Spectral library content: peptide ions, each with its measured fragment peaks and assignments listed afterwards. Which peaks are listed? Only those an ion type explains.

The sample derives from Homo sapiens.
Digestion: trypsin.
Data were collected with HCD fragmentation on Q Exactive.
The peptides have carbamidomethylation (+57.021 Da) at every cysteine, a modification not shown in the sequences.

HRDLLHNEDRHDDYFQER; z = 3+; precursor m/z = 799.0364
101.071 | 92 Q immonium; 110.072 | 246 H immonium; 136.076 | 88 Y immonium; 175.119 | 339 y1; 277.140 | 72 b2-NH3; 287.134 | 69 y2-NH3
294.167 | 89 b2; 409.194 | 82 b3; 565.765 | 96 b9^2+; 633.285 | 327 y9^2+; 643.820 | 104 b10^2+; 742.351 | 520 y5
769.864 | 243 b12^2+; 793.030 | 300 precursor-H2O^3+; 793.361 | 999 precursor-NH3^3+; 818.868 | 66 b13-NH3^2+; 819.366 | 90 b13-NH3^2+ M+1; 827.375 | 486 b13^2+
857.377 | 236 y6; 880.871 | 78 y13^2+; 972.406 | 74 y7; 993.958 | 121 y15^2+; 1015.505 | 117 b8; 1051.466 | 168 y16^2+
1109.462 | 143 y8; 1110.993 | 136 b17^2+; 1130.533 | 213 b9
Conf.: secure, 99%

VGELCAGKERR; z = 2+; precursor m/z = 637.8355
102.055 | 38 E immonium; 112.087 | 89 R-NH3 immonium; 129.102 | 204 a2; 157.097 | 86 b2; 157.108 | 25 y1-H2O; 158.092 | 26 y1-NH3
175.119 | 587 y1; 258.145 | 25 a3; 286.139 | 201 b3; 313.210 | 33 y2-H2O; 331.220 | 312 y2; 430.213 | 32 y7-NH3^2+
438.726 | 45 y7^2+; 486.755 | 100 y8-NH3^2+; 495.268 | 383 y8^2+; 551.277 | 24 y9-NH3^2+; 559.788 | 124 y9^2+; 579.786 | 102 y10-NH3^2+
588.299 | 128 y10^2+; 628.351 | 99 y5-NH3; 628.825 | 235 precursor-H2O^2+; 629.319 | 999 precursor-NH3^2+; 645.376 | 34 y5; 699.388 | 94 y6-NH3
716.415 | 102 y6; 815.411 | 32 b8; 859.419 | 154 y7-NH3; 876.448 | 36 y7; 926.439 | 31 b9-H2O; 944.449 | 160 b9
972.505 | 41 y8-NH3; 1100.549 | 198 b10
Conf.: secure, 99%

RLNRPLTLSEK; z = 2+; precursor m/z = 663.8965
129.102 | 77 y1-H2O; 147.113 | 108 y1; 258.145 | 63 y2-H2O; 276.155 | 63 y2; 363.188 | 65 y3; 426.264 | 28 b7^2+
482.807 | 36 b8^2+; 526.323 | 31 b9^2+; 540.336 | 79 b4; 576.845 | 91 y10-H2O^2+; 582.330 | 38 b10-NH3^2+; 590.843 | 315 b10^2+
654.889 | 332 precursor-H2O^2+; 655.382 | 999 precursor-NH3^2+; 787.453 | 114 y7; 834.492 | 35 b7-NH3; 947.575 | 37 b8-NH3; 1034.609 | 44 b9-NH3
1163.642 | 50 b10-NH3; 1170.685 | 53 y10
Conf.: secure, 99%

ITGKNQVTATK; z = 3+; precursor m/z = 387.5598
101.071 | 231 Q immonium; 129.102 | 999 y1-H2O; 130.086 | 151 y1-NH3; 147.113 | 265 y1; 187.144 | 211 a2; 215.139 | 81 b2
230.150 | 67 y2-H2O; 248.160 | 311 y2; 269.161 | 28 internal TGK-H2O; 274.139 | 14 internal TAT; 287.171 | 34 internal TGK; 319.197 | 158 y3
342.177 | 53 internal NQV; 401.213 | 70 internal TGKN; 402.234 | 35 y4-H2O; 420.245 | 337 y4; 428.228 | 16 internal GKNQ; 436.746 | 61 y8-NH3^2+
443.224 | 27 internal NQVT; 445.257 | 173 y8^2+; 465.254 | 60 y9-NH3^2+; 470.271 | 16 internal KNQV; 473.769 | 290 y9^2+; 515.288 | 92 y10-H2O^2+
515.781 | 128 y10-NH3^2+; 519.313 | 149 y5; 524.292 | 400 y10^2+; 625.332 | 13 b6-NH3; 629.359 | 35 y6-H2O; 630.347 | 62 y6-NH3
642.356 | 47 b6; 647.372 | 134 y6; 743.401 | 60 y7-H2O; 744.389 | 90 y7-NH3; 761.414 | 559 y7; 889.510 | 37 y8
946.532 | 14 y9
Conf.: secure, 99%

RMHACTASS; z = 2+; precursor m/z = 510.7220
106.050 | 146 y1; 110.071 | 53 H immonium; 112.087 | 14 R-NH3 immonium; 133.043 | 55 C(cam) immonium; 175.071 | 144 y2-H2O; 193.082 | 336 y2
246.108 | 21 y3-H2O; 248.626 | 124 b4^2+; 288.149 | 18 b2; 315.111 | 50 internal ACT-H2O; 328.641 | 582 b5^2+; 333.122 | 28 internal ACT
347.157 | 21 y4-H2O; 365.167 | 145 y4; 370.160 | 999 b6-H2O^2+; 379.165 | 475 b6^2+; 397.212 | 53 a3; 405.678 | 198 b7-H2O^2+
414.684 | 144 b7^2+; 425.207 | 263 b3; 449.193 | 167 b8-H2O^2+; 458.199 | 90 b8^2+; 468.248 | 105 a4; 496.244 | 294 b4
501.715 | 72 precursor-H2O^2+; 628.279 | 61 a5; 656.275 | 143 b5; 729.327 | 74 a6; 739.310 | 110 b6-H2O; 757.322 | 167 b6
800.363 | 260 a7; 828.358 | 290 b7; 887.391 | 15 a8; 915.389 | 24 b8
Conf.: secure, 99%

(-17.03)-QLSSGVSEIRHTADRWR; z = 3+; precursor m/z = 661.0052
102.055 | 74 E immonium; 110.071 | 100 H immonium; 175.119 | 281 y1; 197.128 | 260 a2; 225.123 | 125 b2; 259.153 | 490 y3^2+
312.155 | 173 b3; 345.177 | 141 internal LSSG; 373.172 | 112 internal GVSE; 381.176 | 147 b4-H2O; 438.198 | 248 b5-H2O; 456.208 | 110 b5
471.238 | 68 y7^2+; 557.289 | 248 y14^3+; 586.297 | 462 y15^3+; 597.323 | 92 y9-NH3^2+; 605.831 | 127 y9^2+; 655.000 | 698 precursor-H2O^3+
655.333 | 999 precursor-NH3^3+; 704.863 | 216 y11-H2O^2+; 705.355 | 592 y11-NH3^2+; 713.866 | 424 y11^2+; 754.888 | 103 y12-NH3^2+; 763.402 | 95 y12^2+
782.908 | 170 y13-H2O^2+; 783.402 | 325 y13-NH3^2+; 791.911 | 283 y13^2+; 810.909 | 100 b15^2+; 826.425 | 104 y14-H2O^2+; 826.915 | 207 y14-NH3^2+
835.429 | 165 y14^2+; 869.940 | 85 y15-H2O^2+; 870.434 | 159 y15-NH3^2+; 878.944 | 96 y15^2+; 879.442 | 135 y15^2+ M+1; 1040.532 | 69 b10
1464.706 | 178 b14
Conf.: secure, 99%